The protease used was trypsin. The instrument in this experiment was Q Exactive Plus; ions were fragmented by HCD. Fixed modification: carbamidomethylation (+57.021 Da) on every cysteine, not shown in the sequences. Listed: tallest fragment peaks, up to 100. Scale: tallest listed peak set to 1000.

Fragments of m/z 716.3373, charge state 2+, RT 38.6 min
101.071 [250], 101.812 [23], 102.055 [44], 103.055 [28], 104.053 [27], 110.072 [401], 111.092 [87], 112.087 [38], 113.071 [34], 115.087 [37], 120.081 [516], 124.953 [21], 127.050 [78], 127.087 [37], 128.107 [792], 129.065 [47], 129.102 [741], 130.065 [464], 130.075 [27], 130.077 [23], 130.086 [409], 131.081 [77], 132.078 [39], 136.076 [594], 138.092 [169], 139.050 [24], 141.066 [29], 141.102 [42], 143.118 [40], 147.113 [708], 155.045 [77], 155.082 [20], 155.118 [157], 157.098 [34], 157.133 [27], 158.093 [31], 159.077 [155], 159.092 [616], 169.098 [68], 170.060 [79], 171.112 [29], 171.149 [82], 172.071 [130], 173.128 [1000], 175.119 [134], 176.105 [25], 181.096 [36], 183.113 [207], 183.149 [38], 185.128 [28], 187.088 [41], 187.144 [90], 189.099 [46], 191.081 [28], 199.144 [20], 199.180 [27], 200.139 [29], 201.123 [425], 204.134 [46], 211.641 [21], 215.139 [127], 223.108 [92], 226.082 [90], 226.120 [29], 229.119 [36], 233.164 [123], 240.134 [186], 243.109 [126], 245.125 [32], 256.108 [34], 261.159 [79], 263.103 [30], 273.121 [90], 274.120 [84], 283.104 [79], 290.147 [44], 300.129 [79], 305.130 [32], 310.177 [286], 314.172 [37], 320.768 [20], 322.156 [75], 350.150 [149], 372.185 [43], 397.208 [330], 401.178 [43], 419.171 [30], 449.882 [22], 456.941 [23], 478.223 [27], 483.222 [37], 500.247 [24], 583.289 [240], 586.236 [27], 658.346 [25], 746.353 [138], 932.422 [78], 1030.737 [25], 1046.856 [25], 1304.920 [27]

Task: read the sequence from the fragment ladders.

For precursor m/z 716.3373 and charge 2+: neutral mass 1430.660 Da.

Series: y; read from: C-terminus; start: water plus a proton (19.018):
y1 147.113: +128.095 = K
y2 310.177: +163.064 = Y
y3 397.208: +87.031 = S
y4 583.289: +186.081 = W
y5 746.353: +163.064 = Y
y6 932.422: +186.069 = W
MH+ - last y ion: 499.25 = a gap of unknown composition

Here is the b series, read from the N-terminus and starting from a proton (1.007):
b2 201.123: +200.116 = possibly L/I + S, or T + V (order not shown)
b4 372.185: +171.062 = possibly G + N (order not shown)
b5 500.247: +128.062 = Q

Sequence with mass gaps: <gap 200.116><gap 171.062>QWYWSYK.

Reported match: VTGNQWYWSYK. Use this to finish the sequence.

200.116 Da is VT, whose residues add up to 200.116.
171.062 Da is GN, whose residues add up to 171.064.
Total: 1430.662 Da calculated, 1430.660 Da from the precursor.

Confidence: 0.99
Assignments: 147.113 [y1]; 310.177 [y2]; 397.208 [y3]; 583.289 [y4]; 746.353 [y5]; 932.422 [y6]; 201.123 [b2]; 372.185 [b4]; 500.247 [b5]; 129.102 [y1-H2O]; 130.086 [y1-NH3]; 183.113 [b2-H2O]; 240.134 [b3-H2O]; 483.222 [b5-NH3]; 173.128 [a2]; 131.081 [internal TG-CO]; 141.066 [internal TG-H2O]; 159.077 [internal TG]; 172.071 [internal GN]; 243.109 [internal NQ]; 256.108 [internal WS-H2O]; 273.121 [internal TGN]; 274.120 [internal WS]; 300.129 [internal GNQ]; 322.156 [internal WY-CO]; 350.150 [internal WY]; 401.178 [internal TGNQ]; 101.071 [Q immonium]; 136.076 [Y immonium]; 159.092 [W immonium]